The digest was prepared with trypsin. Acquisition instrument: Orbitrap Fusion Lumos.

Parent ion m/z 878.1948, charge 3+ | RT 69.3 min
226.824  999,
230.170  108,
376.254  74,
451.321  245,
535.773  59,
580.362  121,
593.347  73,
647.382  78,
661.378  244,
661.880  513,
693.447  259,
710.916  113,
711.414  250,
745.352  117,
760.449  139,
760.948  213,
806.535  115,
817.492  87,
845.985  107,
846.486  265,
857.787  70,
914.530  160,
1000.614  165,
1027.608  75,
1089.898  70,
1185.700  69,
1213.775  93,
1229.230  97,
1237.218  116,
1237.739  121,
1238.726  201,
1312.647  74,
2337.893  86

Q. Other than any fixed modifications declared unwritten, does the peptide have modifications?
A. Yep: a TMTpro tag on the N-terminus, a TMTpro tag on K2 and a TMTpro tag on K15.

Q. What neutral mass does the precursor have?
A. By the relation M = (m/z − 1.00728) × 3, M is 2631.563 Da.

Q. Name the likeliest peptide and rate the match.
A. [TMTpro]-AK[TMTpro]DFNHVVIGHILEK[TMTpro]
Probability: 0.99

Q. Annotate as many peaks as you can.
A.
b1: 376.254
y1: 451.321
y2: 580.362
b6²⁺: 661.378
y3: 693.447
b7²⁺: 710.916
b8²⁺: 760.449
b8²⁺ 13C: 760.948
y4: 806.535
y6: 1000.614

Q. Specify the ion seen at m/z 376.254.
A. m/z 376.254 is labelled b1, which refers to the first residue (A), charge 1+.

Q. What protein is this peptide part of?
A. Phenylalanine--tRNA ligase beta subunit (pheT, Q6MMJ1), residues 42 to 56.

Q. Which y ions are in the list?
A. y1, y2, y3, y4 and y6.

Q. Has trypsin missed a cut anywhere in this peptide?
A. 1, after K2.